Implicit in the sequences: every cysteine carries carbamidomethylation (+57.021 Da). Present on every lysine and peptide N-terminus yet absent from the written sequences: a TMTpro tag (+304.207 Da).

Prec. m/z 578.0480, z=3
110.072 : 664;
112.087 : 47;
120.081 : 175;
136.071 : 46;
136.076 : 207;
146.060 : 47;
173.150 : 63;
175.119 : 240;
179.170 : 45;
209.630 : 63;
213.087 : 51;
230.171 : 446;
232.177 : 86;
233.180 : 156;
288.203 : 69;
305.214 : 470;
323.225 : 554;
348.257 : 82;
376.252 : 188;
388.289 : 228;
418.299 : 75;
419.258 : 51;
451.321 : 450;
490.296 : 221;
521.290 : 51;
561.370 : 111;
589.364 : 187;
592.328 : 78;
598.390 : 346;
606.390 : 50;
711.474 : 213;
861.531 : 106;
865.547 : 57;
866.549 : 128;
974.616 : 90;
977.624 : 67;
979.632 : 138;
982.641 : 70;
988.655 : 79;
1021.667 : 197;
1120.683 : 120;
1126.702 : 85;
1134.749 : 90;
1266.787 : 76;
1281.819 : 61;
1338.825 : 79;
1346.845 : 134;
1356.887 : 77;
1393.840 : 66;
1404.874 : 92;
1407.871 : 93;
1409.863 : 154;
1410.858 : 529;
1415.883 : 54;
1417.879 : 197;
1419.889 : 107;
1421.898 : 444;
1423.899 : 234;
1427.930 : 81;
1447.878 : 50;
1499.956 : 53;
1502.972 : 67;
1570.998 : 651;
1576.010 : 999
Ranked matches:
  ANVKIFK [99%]
Calculated mass: 1731.1229 Da
Precursor mass error: -0.4 ppm
Share of listed intensity explained: 25%
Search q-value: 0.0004
Organism: Homo sapiens
Observed mass: 1731.122 Da
Identified fragments: imm(F) (120.081); cleaved tag (305.214); a1 (348.257); b1 (376.252); y1 (451.321); b2 (490.296); a3 (561.370); b3 (589.364); y2 (598.390); y3 (711.474); b4 (1021.667); b5 (1134.749); b6 (1281.819); y6 (1356.887)

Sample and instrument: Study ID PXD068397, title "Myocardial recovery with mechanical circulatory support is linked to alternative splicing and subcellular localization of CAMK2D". Source species: Homo sapiens. For digestion, trypsin was used. Acquisition was done on Q Exactive HF-X. Where isotope peaks gave a fragment's charge, it was converted to its singly charged m/z.